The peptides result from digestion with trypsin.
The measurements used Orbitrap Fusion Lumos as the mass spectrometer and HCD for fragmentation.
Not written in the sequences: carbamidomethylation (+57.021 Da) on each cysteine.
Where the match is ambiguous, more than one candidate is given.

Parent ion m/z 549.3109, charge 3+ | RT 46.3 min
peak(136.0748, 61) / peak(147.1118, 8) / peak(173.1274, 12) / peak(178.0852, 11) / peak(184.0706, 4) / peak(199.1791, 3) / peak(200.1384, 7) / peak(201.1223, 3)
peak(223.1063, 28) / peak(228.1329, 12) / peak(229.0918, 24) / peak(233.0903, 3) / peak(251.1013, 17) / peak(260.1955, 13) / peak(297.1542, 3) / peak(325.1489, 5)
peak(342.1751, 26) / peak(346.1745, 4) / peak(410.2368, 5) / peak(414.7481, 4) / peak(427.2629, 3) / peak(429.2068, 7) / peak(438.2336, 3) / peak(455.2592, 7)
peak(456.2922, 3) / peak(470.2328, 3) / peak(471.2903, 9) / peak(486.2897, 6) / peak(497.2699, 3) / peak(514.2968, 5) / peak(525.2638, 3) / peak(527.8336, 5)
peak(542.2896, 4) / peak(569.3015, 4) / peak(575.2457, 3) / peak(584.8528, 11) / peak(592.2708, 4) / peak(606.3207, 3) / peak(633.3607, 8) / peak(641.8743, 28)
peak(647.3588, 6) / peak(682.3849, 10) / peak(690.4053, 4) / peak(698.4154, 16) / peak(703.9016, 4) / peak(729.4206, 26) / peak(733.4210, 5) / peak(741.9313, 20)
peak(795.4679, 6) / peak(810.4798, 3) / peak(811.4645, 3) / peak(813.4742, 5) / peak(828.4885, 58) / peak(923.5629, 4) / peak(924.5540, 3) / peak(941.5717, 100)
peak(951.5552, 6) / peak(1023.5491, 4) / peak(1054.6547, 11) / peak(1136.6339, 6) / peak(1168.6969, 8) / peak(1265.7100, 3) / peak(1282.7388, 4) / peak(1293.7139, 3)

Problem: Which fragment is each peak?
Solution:
- y1 +K, 147.1118
- y2 +I, 260.1955
- y4 +PE, 486.2897
- y6 +SR, 729.4206
- y7 +V, 828.4885
- y7²⁺, 414.7481
- y8 +I, 941.5717
- y8²⁺, 471.2903
- y9 +I, 1054.6547
- y9²⁺, 527.8336
- y10 +N, 1168.6969
- y10²⁺, 584.8528
- y11 +N, 1282.7388
- y11²⁺, 641.8743
- y12²⁺ +I, 698.4154
- y13²⁺ +S, 741.9313
- b2 +YS, 251.1013
- b5 +INN, 592.2708
- y7-H2O, 810.4798
- y7-NH3, 811.4645
- y8-H2O, 923.5629
- y8-NH3, 924.5540
- y11-NH3, 1265.7100
- y11-NH3²⁺, 633.3607
- y13-NH3²⁺, 733.4210
- b2-H2O, 233.0903
- b3-H2O, 346.1745
- b5-NH3, 575.2457
- a2, 223.1063
- SI-CO internal, 173.1274
- IN-CO internal, 200.1384
- SI internal, 201.1223
- IN internal, 228.1329
- NN internal, 229.0918
- INN internal, 342.1751
- SINN internal, 429.2068
- INNI internal, 455.2592
- IVSR internal, 456.2922
- SRPE internal, 470.2328
- immonium Y, 136.0748

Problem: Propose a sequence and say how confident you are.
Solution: YSINNIIVSRPEIK, probability 0.99

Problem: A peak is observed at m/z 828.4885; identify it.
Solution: The annotation at m/z 828.4885 is y7, which stands for the last 7 residues (VSRPEIK), charge 1+.

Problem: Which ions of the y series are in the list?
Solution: y1, y2, y4, y6, y7, y8, y9, y10, y11, y12 and y13.

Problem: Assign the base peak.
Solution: Peak at m/z 941.5717, assigned y8: the last 8 residues (IVSRPEIK), charge 1+.

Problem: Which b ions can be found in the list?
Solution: b2 and b5.